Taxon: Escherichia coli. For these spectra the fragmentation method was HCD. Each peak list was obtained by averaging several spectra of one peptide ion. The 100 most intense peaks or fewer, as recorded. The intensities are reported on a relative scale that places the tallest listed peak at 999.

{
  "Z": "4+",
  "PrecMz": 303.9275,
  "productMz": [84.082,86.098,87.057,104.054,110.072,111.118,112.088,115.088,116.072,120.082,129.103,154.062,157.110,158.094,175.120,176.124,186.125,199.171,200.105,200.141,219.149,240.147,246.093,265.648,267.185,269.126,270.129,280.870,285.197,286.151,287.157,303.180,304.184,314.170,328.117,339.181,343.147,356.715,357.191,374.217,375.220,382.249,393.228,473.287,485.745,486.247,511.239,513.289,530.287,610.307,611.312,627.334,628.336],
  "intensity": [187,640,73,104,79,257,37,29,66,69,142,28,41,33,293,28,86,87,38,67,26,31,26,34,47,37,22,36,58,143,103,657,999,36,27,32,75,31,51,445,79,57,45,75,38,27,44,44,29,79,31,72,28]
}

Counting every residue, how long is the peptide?
The peptide is 11 residues long.

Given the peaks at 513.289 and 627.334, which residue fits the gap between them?
The gap amounts to 114.045; the matching residue is asparagine (N) at residue mass 114.043.

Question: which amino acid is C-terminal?
That is arginine (R).

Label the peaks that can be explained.
- 175.120: y1 +R
- 374.217: y3 +AQ
- 473.287: y4 +V
- 186.125: b2 +GK
- 285.197: b3 +V
- 382.249: b4 +P
- 513.289: b5 +M
- 627.334: b6 +N
- 314.170: b6²⁺
- 157.110: y1-H2O
- 158.094: y1-NH3
- 286.151: y2-NH3
- 357.191: y3-NH3
- 267.185: b3-H2O
- 610.307: b6-NH3
- 200.105: int(AQ)
- 246.093: int(MN)
- 343.147: int(PMN)
- 84.082: K-NH3 immonium
- 86.098: L/I immonium
- 87.057: N immonium
- 104.054: M immonium
- 112.088: R-NH3 immonium
- 176.124: y1 isotope
- 375.220: y3 isotope
- 611.312: b6-NH3 isotope
- 628.336: b6 isotope

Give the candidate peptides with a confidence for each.
1. GKVPMNIVAQR, very high